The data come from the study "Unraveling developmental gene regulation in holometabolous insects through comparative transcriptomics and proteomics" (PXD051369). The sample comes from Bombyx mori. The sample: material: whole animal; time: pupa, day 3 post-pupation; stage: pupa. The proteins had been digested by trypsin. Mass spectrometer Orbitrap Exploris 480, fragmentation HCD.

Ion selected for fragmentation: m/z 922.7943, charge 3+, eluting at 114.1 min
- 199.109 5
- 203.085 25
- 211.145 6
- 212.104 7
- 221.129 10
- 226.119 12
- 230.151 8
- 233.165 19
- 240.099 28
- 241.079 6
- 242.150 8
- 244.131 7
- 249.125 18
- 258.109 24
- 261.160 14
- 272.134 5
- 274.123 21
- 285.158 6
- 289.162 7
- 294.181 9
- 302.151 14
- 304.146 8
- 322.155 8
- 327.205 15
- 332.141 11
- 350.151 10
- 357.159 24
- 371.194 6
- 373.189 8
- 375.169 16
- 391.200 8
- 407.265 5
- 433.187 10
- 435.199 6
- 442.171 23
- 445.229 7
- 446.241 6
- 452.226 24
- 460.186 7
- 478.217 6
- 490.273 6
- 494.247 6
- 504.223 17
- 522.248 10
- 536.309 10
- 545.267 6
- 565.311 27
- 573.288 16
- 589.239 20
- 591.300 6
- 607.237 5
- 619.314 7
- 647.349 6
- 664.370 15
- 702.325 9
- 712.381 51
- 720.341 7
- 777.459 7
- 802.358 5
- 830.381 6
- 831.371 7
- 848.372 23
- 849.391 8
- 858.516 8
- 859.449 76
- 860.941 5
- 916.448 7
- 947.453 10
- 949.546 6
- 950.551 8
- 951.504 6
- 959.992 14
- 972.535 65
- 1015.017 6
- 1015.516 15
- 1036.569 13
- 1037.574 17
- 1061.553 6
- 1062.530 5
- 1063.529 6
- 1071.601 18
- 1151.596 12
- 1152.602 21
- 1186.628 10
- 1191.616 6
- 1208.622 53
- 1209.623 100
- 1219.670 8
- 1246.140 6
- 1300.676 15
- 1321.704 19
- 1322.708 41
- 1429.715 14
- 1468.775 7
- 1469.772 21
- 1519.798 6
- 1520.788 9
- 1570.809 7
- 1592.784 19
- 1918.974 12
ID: EQW(+15.99)FLQPTKYENDVLFFIYNR [0.90]
Modified residues: oxidation on W3; Elemental formula: C132H184N30O36; Calculated mass: 2765.3490 Da; Mass error: +4.4 ppm; Intensity explained: 40%; Bond coverage: 16 of 20; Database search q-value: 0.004; Neutral mass: 2765.361 Da; Order not shown by the fragments: E1-Q2, F4-L5, P7-T8, N20-R21
Peak identities: 240.099: b2-H2O; 258.109: b2; 272.134: y2-NH3; 289.162: y2; 327.205: internal PTK; 391.200: internal IYN; 435.199: y3-NH3; 442.171: b3-H2O; 452.226: y3; 460.186: b3; 536.309: y8 2+; 565.311: y4; 589.239: b4-H2O; 619.314: internal PTKYE; 702.325: b5-H2O; 712.381: y5; 720.341: b5; 830.381: b6-H2O; 831.371: b6-NH3; 859.449: y6; 860.941: y13 2+; 959.992: y15 2+; 972.535: y7; 1015.017: y16-H2O 2+; 1015.516: y16-NH3 2+; 1071.601: y8; 1186.628: y9; 1246.140: y19-H2O 2+; 1300.676: y10; 1429.715: y11; 1592.784: y12; 1918.974: y15